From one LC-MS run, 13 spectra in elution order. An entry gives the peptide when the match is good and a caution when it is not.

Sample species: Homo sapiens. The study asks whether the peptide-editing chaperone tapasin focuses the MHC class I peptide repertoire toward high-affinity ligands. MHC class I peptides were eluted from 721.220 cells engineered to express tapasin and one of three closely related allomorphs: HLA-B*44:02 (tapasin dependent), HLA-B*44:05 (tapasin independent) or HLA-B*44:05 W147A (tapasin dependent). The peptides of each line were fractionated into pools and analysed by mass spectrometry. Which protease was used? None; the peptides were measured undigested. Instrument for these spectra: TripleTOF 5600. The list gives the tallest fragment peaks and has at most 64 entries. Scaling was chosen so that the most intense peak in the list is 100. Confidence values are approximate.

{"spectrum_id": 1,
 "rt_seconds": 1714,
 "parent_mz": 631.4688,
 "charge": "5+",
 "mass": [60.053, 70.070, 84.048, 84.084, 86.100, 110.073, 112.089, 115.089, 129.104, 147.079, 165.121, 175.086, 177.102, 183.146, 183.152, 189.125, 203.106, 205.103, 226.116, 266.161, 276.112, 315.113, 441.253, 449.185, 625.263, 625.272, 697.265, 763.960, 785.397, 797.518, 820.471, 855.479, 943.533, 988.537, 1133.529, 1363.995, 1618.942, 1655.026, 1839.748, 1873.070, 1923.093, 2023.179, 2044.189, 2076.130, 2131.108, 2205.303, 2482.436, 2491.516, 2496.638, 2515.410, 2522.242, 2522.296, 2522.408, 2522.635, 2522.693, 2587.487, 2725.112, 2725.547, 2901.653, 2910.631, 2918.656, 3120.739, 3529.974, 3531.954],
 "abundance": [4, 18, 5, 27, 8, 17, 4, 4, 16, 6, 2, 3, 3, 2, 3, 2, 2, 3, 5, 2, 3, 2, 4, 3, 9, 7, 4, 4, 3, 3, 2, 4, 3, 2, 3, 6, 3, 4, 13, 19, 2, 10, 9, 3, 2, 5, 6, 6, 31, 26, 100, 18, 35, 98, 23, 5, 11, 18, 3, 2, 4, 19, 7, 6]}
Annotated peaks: -
Candidate peptides: unknown

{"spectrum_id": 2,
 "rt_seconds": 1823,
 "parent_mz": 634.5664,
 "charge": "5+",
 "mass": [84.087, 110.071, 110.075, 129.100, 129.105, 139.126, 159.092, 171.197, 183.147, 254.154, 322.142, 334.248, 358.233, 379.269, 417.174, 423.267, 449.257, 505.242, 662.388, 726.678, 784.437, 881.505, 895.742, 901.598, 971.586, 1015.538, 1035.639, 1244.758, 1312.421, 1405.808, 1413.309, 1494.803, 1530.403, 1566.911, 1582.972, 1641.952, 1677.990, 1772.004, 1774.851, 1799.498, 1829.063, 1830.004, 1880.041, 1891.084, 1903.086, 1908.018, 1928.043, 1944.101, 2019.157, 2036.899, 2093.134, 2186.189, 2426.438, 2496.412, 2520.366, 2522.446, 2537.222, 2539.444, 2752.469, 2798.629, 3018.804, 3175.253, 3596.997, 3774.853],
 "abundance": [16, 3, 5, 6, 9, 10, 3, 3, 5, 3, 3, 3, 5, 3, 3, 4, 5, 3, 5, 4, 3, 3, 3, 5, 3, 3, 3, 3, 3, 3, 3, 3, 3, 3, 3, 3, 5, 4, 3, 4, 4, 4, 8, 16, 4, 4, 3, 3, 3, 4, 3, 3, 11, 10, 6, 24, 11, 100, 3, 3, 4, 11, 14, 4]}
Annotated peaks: -
Candidate peptides: unidentified

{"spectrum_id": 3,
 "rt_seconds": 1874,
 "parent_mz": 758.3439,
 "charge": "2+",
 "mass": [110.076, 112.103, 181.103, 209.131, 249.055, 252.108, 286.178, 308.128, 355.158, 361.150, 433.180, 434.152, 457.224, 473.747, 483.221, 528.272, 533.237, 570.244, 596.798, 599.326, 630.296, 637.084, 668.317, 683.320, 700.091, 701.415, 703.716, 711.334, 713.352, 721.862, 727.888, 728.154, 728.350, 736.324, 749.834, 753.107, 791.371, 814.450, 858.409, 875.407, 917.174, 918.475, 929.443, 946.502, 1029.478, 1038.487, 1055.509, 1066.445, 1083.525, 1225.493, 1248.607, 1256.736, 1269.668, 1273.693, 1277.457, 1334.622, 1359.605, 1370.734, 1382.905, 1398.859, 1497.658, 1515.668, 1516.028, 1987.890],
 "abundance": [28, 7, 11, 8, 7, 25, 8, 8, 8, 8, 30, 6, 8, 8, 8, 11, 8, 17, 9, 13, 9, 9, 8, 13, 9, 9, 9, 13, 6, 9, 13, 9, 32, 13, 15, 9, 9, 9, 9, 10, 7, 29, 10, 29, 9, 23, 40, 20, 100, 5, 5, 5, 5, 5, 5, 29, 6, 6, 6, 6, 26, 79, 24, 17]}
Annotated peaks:
- y3+ +HNY, 433.180
- y4+ +H, 570.244
- y11+, 1359.605
- b4+, 528.272
- b5+ +A, 599.326
- b6+ +E, 728.350
- b9+ +FAH, 1083.525
- b11+ +HN, 1334.622
- b6-NH3+, 711.334
- b7-NH3+, 858.409
- b8-NH3+, 929.443
- prec-NH3++, 749.834
Candidate peptides:
1) RELEAEFAHHNY 90%
Molecular formula: C67H94N20O21 | Bond coverage: 7 of 11 | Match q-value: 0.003

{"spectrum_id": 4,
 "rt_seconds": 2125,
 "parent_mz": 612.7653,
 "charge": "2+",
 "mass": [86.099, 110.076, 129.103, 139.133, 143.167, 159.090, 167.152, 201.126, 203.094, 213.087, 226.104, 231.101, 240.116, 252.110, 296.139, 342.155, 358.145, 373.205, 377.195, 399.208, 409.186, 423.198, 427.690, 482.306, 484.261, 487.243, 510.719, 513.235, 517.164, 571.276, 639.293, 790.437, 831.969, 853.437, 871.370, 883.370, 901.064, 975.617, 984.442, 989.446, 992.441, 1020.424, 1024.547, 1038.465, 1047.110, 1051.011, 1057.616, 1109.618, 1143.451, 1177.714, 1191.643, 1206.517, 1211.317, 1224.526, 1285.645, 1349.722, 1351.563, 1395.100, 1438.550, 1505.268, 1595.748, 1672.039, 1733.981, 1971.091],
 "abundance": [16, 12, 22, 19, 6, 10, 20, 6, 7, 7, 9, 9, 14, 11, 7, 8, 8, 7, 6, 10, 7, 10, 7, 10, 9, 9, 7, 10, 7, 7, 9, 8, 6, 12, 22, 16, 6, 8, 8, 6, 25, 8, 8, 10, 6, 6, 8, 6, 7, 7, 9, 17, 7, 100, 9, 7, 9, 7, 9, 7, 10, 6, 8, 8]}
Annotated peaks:
- y2+ +HW, 342.155
- y7+, 871.370
- y8+ +I, 984.442
- b8+, 883.370
- b9+ +H, 1020.424
- b9++, 510.719
- a2+, 213.087
- a9+, 992.441
- immonium L/I, 86.099
- immonium W, 159.090
Candidate peptides:
1) [Gln->pyro-Glu]-QEIGDKNDHW 90%
Molecular formula: C53H73N15O19 | Bond coverage: 4 of 9 | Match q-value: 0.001

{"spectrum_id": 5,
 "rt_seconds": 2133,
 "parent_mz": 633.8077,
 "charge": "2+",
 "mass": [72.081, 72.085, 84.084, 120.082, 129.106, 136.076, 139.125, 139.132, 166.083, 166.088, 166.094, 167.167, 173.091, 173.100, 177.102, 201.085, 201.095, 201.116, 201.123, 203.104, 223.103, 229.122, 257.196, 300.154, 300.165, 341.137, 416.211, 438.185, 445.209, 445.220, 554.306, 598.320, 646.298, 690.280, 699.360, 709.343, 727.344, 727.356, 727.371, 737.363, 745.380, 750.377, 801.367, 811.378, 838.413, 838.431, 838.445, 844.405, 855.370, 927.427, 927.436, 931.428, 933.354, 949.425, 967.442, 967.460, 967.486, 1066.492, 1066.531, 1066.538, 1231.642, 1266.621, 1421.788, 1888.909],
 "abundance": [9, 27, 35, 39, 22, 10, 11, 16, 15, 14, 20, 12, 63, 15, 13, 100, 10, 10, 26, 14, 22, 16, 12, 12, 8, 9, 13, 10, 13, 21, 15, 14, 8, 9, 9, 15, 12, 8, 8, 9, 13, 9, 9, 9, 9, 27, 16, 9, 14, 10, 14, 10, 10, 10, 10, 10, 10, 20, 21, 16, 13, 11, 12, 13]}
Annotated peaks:
- y1+ +F, 166.088
- y8+, 838.431
- y9+ +E, 967.486
- y10+ +V, 1066.538
- b2+ +AE, 201.085
- b3+ +V, 300.154
- b8+, 844.405
- b9-H2O+, 927.436
- a2+, 173.091
- prec+, 1266.621
- internal TDKA, 416.211
- immonium V, 72.081
- immonium F, 120.082
Candidate peptides:
1) AEVETDKATVGF 90%
Molecular formula: C55H87N13O21 | Bond coverage: 5 of 11 | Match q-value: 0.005

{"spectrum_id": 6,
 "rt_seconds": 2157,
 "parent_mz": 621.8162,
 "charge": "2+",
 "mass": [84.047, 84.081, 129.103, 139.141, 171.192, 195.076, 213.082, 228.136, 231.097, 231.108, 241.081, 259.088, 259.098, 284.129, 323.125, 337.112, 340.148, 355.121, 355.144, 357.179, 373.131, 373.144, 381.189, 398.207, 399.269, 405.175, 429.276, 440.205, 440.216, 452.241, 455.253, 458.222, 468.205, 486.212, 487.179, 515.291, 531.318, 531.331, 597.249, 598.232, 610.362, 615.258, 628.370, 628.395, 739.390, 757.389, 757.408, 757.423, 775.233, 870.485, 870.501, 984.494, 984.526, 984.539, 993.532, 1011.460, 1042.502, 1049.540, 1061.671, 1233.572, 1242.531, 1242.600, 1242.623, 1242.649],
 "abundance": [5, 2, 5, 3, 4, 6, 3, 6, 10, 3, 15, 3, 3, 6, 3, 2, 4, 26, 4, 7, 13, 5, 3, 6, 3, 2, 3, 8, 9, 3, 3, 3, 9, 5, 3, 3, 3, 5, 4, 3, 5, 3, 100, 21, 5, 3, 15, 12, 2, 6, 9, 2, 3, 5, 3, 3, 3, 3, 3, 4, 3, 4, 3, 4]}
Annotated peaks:
- y5+, 531.331
- y6+ +P, 628.370
- y7+ +E, 757.423
- y8+ +L, 870.501
- y9+ +N, 984.539
- b2+ +EE, 259.088
- b3+ +N, 373.131
- b4+ +L, 486.212
- b5+ +E, 615.258
- y6-H2O+, 610.362
- y7-H2O+, 739.390
- b2-H2O+, 241.081
- b3-H2O+, 355.121
- b4-H2O+, 468.205
- b5-H2O+, 597.249
- b5-NH3+, 598.232
- a2+, 231.097
- a4+, 458.222
- prec+, 1242.623
Candidate peptides:
1) EENLEPSGRVL 98%
Molecular formula: C52H87N15O20 | Bond coverage: 5 of 10 | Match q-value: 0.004

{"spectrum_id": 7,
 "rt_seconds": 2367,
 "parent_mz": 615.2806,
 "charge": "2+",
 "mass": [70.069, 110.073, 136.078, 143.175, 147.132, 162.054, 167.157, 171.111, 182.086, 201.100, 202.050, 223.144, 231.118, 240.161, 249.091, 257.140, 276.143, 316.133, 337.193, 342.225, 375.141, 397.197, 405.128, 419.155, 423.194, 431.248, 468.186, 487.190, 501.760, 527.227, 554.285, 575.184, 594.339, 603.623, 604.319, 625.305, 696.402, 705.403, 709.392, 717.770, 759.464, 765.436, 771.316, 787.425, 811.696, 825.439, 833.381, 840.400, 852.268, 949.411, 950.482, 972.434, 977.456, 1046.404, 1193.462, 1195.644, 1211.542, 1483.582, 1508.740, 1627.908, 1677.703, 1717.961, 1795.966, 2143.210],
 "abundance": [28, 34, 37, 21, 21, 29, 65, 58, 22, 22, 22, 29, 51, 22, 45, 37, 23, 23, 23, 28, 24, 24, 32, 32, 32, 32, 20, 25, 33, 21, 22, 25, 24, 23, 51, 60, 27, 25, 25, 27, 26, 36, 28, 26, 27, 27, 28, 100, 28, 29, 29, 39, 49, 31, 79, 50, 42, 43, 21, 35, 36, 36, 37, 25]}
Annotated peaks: -
Candidate peptides: unknown

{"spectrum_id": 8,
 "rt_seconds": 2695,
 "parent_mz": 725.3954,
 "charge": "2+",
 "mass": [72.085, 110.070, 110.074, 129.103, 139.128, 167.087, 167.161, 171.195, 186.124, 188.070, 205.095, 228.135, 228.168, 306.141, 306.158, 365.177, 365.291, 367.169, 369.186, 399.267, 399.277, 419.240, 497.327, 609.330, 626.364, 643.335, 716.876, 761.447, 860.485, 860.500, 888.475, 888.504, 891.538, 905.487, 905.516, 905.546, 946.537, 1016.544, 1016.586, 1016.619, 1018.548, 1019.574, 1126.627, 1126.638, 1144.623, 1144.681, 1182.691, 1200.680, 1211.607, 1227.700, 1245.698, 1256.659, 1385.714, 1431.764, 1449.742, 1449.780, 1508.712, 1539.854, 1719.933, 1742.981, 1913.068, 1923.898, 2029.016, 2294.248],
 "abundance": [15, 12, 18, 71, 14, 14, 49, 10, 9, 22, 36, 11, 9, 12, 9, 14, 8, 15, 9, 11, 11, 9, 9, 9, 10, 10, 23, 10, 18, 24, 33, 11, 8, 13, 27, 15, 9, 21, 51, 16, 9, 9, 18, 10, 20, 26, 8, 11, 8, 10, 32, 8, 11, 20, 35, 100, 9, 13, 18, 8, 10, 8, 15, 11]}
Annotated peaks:
- y1+ +W, 205.095
- y2+ +T, 306.141
- b2+ +NL, 228.135
- b4+ +IR, 497.327
- b5+ +E, 626.364
- b7+ +YV, 888.504
- b8+ +K, 1016.586
- b10+ +QT, 1245.698
- b5-NH3+, 609.330
- b9-H2O+, 1126.638
- b10-H2O+, 1227.700
- a7+, 860.500
- prec-NH3++, 716.876
- prec+, 1449.780
Candidate peptides:
1) NLIREYVKQTW 98%
Molecular formula: C67H104N18O18 | Bond coverage: 7 of 10 | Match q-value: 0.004

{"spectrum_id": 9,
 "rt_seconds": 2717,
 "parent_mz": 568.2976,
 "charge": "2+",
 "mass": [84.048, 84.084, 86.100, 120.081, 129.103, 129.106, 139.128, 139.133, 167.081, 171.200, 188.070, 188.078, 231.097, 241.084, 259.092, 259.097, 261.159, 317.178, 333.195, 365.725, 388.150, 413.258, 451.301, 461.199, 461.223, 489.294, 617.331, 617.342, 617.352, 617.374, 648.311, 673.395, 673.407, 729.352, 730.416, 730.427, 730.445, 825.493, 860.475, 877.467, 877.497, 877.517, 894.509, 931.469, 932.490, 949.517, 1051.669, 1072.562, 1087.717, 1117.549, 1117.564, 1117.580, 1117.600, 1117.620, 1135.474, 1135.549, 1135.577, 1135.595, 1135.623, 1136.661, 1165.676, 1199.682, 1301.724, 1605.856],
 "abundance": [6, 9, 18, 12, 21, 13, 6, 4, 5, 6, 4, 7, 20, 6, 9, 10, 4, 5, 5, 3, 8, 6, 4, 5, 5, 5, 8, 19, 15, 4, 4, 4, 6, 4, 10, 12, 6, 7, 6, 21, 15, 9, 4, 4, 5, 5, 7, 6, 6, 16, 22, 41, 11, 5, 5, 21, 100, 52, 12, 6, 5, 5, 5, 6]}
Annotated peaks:
- y2+ +KW, 333.195
- y3+ +R, 489.294
- y4+ +Q, 617.352
- y5+ +L, 730.427
- y5++, 365.725
- y6+ +F, 877.497
- b2+ +EE, 259.092
- y6-NH3+, 860.475
- b2-H2O+, 241.084
- b3-H2O+, 388.150
- a2+, 231.097
- prec+, 1135.595
- immonium F, 120.081
Candidate peptides:
1) EEFLQRKW 99%
Molecular formula: C53H78N14O14 | Bond coverage: 5 of 7 | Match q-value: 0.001

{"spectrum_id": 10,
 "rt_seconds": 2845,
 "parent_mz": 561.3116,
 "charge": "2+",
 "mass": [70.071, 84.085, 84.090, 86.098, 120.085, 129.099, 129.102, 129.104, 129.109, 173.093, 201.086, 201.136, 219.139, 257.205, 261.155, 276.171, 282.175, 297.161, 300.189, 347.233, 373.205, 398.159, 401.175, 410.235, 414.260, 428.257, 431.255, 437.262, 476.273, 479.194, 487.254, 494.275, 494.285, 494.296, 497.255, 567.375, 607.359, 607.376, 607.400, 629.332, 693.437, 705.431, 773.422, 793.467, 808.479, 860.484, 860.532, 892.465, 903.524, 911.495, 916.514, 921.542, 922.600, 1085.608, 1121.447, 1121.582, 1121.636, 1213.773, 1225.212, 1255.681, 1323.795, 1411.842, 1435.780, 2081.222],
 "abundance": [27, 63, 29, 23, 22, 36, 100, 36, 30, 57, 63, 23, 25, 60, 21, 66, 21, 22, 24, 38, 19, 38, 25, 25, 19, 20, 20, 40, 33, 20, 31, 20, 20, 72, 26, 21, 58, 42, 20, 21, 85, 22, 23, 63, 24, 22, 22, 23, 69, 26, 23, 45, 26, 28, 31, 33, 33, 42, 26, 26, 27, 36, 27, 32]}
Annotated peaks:
- y3+ +KSL, 347.233
- y4+ +F, 494.296
- y5+ +L, 607.376
- y7+ +SV, 793.467
- y8+ +Q, 921.542
- b2+ +AE, 201.086
- y8-H2O+, 903.524
- b9-NH3++, 487.254
- a2+, 173.093
- internal SVL, 300.189
- immonium L/I, 86.098
Candidate peptides:
1) AEQSVLFKSL 99%
Molecular formula: C51H84N12O16 | Bond coverage: 5 of 9 | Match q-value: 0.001

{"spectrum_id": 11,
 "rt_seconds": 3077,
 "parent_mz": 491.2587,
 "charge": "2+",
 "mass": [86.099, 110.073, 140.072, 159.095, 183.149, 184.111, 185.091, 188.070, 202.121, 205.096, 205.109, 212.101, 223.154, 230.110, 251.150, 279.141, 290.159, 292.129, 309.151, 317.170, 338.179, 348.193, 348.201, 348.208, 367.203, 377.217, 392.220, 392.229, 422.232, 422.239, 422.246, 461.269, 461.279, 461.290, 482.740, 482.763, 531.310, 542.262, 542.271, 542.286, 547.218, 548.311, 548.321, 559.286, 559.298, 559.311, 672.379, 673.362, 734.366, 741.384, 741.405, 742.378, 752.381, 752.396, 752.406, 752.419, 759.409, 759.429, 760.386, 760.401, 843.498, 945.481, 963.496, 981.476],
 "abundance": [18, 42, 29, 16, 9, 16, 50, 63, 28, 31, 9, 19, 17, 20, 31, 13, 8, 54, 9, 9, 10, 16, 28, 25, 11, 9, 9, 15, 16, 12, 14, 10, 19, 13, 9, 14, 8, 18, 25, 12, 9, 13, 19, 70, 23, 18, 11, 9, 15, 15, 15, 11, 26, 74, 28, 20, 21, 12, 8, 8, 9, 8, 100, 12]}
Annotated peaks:
- y1+ +W, 205.096
- y2+ +S, 292.129
- y4+ +HI, 542.271
- y6+ +PI, 752.406
- b2+ +QT, 230.110
- b2-H2O+, 212.101
- b3-H2O+, 309.151
- b4-H2O+, 422.239
- b5-H2O+, 559.298
- b6-H2O+, 672.379
- b6-NH3+, 673.362
- b7-H2O+, 759.409
- b7-NH3+, 760.401
- a2+, 202.121
- prec-NH3++, 482.740
- internal HIS, 338.179
- internal PIH, 348.201
- internal PIHIS, 548.321
- immonium H, 110.073
Candidate peptides:
1) QTPIHISW 99%
Molecular formula: C46H68N12O12 | Bond coverage: 4 of 7 | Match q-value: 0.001

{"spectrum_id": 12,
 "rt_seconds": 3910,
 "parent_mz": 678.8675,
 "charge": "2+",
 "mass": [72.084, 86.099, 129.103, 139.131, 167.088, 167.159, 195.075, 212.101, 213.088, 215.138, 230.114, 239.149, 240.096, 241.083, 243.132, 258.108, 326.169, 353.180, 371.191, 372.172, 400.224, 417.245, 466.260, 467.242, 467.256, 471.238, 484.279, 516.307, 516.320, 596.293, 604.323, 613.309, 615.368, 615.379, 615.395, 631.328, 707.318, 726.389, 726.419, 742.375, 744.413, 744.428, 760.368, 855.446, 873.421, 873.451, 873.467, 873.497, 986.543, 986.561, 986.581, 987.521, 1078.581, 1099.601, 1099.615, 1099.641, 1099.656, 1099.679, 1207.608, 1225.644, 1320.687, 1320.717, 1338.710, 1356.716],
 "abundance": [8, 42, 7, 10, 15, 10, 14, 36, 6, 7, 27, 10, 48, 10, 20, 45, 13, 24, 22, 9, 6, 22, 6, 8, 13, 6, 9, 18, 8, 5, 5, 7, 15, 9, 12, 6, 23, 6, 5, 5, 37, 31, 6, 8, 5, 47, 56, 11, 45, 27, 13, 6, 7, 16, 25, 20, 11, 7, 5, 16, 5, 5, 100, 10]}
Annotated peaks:
- y3+ +REL, 417.245
- y4+ +V, 516.320
- y5+ +V, 615.379
- y6+ +E, 744.428
- y7+ +E, 873.467
- y8+ +L, 986.543
- y9+ +I, 1099.641
- b2+ +QE, 258.108
- b3+ +I, 371.191
- b4+ +L, 484.279
- b5+ +E, 613.309
- b6+ +E, 742.375
- b10+, 1225.644
- y2-H2O+, 243.132
- y3-NH3+, 400.224
- y6-H2O+, 726.419
- y7-H2O+, 855.446
- b2-H2O+, 240.096
- b2-NH3+, 241.083
- b3-H2O+, 353.180
- b4-H2O+, 466.260
- b4-NH3+, 467.256
- b5-NH3+, 596.293
- b9-H2O+, 1078.581
- b10-H2O+, 1207.608
- b10-H2O++, 604.323
- a2+, 230.114
- immonium L/I, 86.099
Candidate peptides:
1) QEILEEVVREL 99%
Molecular formula: C59H101N15O21 | Bond coverage: 8 of 10 | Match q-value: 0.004

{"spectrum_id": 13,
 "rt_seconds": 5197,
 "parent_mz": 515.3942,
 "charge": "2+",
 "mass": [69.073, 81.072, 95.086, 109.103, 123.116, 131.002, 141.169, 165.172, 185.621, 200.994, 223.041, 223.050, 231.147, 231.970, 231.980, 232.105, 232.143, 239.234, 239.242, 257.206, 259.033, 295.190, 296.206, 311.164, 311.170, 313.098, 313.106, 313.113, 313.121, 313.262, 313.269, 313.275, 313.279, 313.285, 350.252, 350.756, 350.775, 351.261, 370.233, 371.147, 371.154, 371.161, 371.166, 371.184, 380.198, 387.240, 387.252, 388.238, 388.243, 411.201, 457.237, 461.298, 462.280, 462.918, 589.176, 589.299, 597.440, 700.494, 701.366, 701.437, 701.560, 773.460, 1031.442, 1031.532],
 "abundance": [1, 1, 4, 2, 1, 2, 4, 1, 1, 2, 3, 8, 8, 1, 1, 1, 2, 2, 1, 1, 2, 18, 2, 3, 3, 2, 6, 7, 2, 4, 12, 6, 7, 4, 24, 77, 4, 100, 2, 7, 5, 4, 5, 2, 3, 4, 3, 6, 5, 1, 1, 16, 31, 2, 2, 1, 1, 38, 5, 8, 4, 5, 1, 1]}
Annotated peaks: -
Candidate peptides: no reliable match